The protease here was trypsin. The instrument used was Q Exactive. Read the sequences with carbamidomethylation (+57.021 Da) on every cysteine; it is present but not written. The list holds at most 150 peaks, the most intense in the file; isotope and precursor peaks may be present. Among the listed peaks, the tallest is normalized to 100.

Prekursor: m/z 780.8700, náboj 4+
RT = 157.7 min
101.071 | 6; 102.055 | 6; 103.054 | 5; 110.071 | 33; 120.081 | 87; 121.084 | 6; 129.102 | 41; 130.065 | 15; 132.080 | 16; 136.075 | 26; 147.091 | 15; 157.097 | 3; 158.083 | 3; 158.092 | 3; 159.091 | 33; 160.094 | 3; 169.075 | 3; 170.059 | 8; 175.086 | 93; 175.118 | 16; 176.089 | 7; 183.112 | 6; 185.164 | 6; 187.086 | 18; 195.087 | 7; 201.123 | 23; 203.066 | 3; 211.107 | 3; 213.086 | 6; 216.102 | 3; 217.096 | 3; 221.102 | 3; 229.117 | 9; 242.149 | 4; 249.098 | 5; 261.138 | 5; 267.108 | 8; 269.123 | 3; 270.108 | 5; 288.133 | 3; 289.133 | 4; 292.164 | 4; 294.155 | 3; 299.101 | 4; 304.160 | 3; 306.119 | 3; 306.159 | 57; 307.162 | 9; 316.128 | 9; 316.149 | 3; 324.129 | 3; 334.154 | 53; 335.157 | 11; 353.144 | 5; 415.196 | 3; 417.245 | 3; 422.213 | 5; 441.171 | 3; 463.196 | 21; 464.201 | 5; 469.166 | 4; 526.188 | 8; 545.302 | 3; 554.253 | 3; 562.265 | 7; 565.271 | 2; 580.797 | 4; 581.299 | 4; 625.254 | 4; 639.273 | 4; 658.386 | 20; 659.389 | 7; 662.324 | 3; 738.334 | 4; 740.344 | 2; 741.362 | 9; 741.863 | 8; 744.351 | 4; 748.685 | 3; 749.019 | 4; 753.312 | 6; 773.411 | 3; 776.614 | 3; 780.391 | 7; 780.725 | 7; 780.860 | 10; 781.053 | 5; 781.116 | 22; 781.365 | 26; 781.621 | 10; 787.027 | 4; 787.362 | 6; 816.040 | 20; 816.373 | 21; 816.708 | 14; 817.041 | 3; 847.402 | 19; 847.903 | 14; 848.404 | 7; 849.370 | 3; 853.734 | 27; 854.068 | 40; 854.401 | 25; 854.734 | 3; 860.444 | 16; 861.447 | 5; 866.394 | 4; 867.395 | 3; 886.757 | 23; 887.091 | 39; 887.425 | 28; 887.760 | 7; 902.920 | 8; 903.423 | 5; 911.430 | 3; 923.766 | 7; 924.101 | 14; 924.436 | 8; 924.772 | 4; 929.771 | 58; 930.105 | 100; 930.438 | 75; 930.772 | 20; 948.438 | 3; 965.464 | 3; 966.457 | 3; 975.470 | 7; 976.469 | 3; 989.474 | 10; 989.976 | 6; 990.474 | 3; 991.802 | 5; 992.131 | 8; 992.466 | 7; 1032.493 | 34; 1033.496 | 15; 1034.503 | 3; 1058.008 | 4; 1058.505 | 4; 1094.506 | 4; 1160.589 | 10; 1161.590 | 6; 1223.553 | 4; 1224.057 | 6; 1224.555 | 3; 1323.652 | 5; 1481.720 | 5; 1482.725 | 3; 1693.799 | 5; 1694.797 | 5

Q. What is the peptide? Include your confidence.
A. {"FWEVISDEHGVQPDGTYKGDSDLQIER": 0.99}

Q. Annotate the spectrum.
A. 101.071 [immonium Q], 102.055 [immonium E], 110.071 [immonium H], 120.081 [immonium F], 121.084 [immonium F+i], 129.102 [internal-GV-CO], 136.075 [immonium Y], 157.097 [internal-GV], 158.092 [y1-NH3], 159.091 [immonium W], 160.094 [immonium W+i], 175.118 [y1], 183.112 [internal-IS-H2O], 195.087 [internal-HG], 201.123 [internal-IS], 203.066 [internal-SD], 211.107 [internal-EV-H2O], 213.086 [internal-PD], 229.117 [internal-EV], 242.149 [internal-LQ], 249.098 [internal-EH-H2O], 267.108 [internal-EH], 270.108 [internal-PDG], 288.133 [internal-WE-CO], 292.164 [internal-YK], 294.155 [internal-HGV], 304.160 [y2], 306.119 [internal-EHG-H2O], 306.159 [a2], 307.162 [a2+i], 316.128 [internal-WE], 316.149 [internal-ISD], 324.129 [internal-EHG], 334.154 [b2], 335.157 [b2+i], 415.196 [internal-WEV], 417.245 [y3], 422.213 [y7-NH3(2+)], 463.196 [b3], 464.201 [b3+i], 469.166 [internal-SDEH], 545.302 [y4], 562.265 [b4], 565.271 [y15(3+)], 580.797 [y10(2+)], 581.299 [y10(2+)+i], 658.386 [y5], 659.389 [y5+i], 662.324 [y11(2+)], 741.362 [y13(2+)], 741.863 [y13(2+)+i], 748.685 [y20(3+)], 749.019 [y20(3+)+i], 773.411 [y6], 776.614 [precursor-NH3(4+)], 787.027 [y21(3+)], 787.362 [y21(3+)+i], 816.040 [y22(3+)], 816.373 [y22(3+)+i], 816.708 [y22(3+)+2i], 817.041 [y22(3+)+3i], 847.402 [y15(2+)], 847.903 [y15(2+)+i], 848.404 [y15(2+)+2i], 853.734 [y23(3+)], 854.068 [y23(3+)+i], 854.401 [y23(3+)+2i], 854.734 [y23(3+)+3i], 860.444 [y7], 861.447 [y7+i], 886.757 [y24(3+)], 887.091 [y24(3+)+i], 887.425 [y24(3+)+2i], 887.760 [y24(3+)+3i], 902.920 [y16-NH3(2+)], 903.423 [y16-NH3(2+)+i], 911.430 [y16(2+)], 929.771 [y25(3+)], 930.105 [y25(3+)+i], 930.438 [y25(3+)+2i], 930.772 [y25(3+)+3i], 975.470 [y8], 976.469 [y8+i], 989.474 [y18(2+)], 989.976 [y18(2+)+i], 990.474 [y18(2+)+2i], 991.802 [y26(3+)], 992.131 [y26(3+)+i], 992.466 [y26(3+)+2i], 1032.493 [y9], 1033.496 [y9+i], 1034.503 [y9+2i], 1058.008 [y19(2+)], 1058.505 [y19(2+)+i], 1160.589 [y10], 1161.590 [y10+i], 1223.553 [y22(2+)], 1224.057 [y22(2+)+i], 1224.555 [y22(2+)+2i], 1323.652 [y11], 1481.720 [y13], 1482.725 [y13+i], 1693.799 [y15], 1694.797 [y15+i]

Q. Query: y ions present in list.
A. y1, y2, y3, y4, y5, y6, y7, y8, y9, y10, y11, y13, y15, y16, y18, y19, y20, y21, y22, y23, y24, y25 and y26.

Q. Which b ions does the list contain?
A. b2, b3 and b4.

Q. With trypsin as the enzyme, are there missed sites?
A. Missed sites: 1, after K18.

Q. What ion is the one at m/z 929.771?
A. That's y25(3+) at m/z 929.771, in other words the last 25 residues (EVISDEHGVQPDGTYKGDSDLQIER), charge 3+.